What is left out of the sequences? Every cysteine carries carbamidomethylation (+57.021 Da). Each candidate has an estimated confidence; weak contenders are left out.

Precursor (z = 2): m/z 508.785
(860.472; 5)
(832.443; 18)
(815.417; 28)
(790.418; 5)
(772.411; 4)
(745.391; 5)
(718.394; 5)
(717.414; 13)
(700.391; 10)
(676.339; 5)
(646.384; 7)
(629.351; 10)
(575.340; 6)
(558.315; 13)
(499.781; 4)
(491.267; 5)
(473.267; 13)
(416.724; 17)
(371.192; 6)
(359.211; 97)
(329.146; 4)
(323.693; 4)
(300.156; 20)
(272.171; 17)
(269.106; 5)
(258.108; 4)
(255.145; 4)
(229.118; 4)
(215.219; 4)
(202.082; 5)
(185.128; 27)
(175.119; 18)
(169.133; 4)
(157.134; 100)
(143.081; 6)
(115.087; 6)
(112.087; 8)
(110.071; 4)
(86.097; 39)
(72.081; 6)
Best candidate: AIDAAFRPR - 99%
Formula: C45H73N15O12
Calculated monoisotopic mass: 1015.5563 Da
Share of listed intensity explained: 88%
Backbone bonds with an ion: 7 of 8
From protein: Histidine triad (HIT) protein (FRAAL5105, Q0RFJ8)
Residues the ladder does not order: F6-R7
Marked peaks: y(1) 175.119 | y(2) 272.171 | y(4) 575.340 | y(5) 646.384 | y(5)^2 323.693 | y(6) 717.414 | y(6)^2 359.211 | y(7) 832.443 | y(7)^2 416.724 | y(8)^2 473.267 | b(2) 185.128 | b(3) 300.156 | b(4) 371.192 | y(2)-NH3 255.145 | y(4)-NH3 558.315 | y(5)-NH3 629.351 | y(6)-NH3 700.391 | y(7)-NH3 815.417 | a(2) 157.134 | parent-H2O^2 499.781 | int AA-CO 115.087 | int AA 143.081 | int ID 229.118 | int DAA 258.108 | Imm-L/I 86.097 | Imm-R-NH3 112.087

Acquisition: The sample material stems from Frankia alni ACN14a. Conditions of this sample: strain: ACN14a. Enzymatic digestion was performed using trypsin. Tandem mass spectra were obtained on Q Exactive.